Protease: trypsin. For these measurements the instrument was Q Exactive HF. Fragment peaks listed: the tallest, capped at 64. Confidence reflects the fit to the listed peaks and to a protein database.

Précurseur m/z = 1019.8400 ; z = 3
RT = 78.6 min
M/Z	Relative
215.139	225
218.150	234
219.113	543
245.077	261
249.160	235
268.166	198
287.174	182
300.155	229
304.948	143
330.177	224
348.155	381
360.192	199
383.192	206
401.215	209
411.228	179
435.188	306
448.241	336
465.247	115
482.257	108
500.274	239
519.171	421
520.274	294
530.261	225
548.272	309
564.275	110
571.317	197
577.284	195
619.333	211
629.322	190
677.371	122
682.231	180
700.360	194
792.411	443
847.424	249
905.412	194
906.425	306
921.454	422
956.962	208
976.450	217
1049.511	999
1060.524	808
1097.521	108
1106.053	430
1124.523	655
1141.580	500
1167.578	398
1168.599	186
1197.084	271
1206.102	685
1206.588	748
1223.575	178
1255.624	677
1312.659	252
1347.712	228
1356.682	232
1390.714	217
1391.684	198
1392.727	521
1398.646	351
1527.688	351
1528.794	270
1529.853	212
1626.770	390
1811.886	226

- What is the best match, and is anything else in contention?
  {"FAESLVEAIGGATGKVEC[+57.0215]AFVESKETEAK": "99%"}

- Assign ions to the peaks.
  y2	218.15
b2	219.11
int. TGK	287.17
int. VEA	300.16
b3	348.16
b4	435.19
y4	448.24
a5	520.27
b5-H2O	530.26
b5	548.27
y5	577.28
b6-H2O	629.32
y7	792.41
b8	847.42
y8	921.45
y17++	956.96
y20++	1049.51
b21-NH3++	1060.52
y21++	1106.05
y22++	1141.58
y10	1167.58
y23-H2O++	1197.08
y23++	1206.10
y24++	1255.62
y12	1398.65
y13	1527.69
y14	1626.77
y16	1811.89

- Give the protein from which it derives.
  Malate dehydrogenase (DPMN_015917, A0A9D4S426), residues 258 to 286.

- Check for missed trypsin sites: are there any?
  The peptide has 2, after K15 and K24.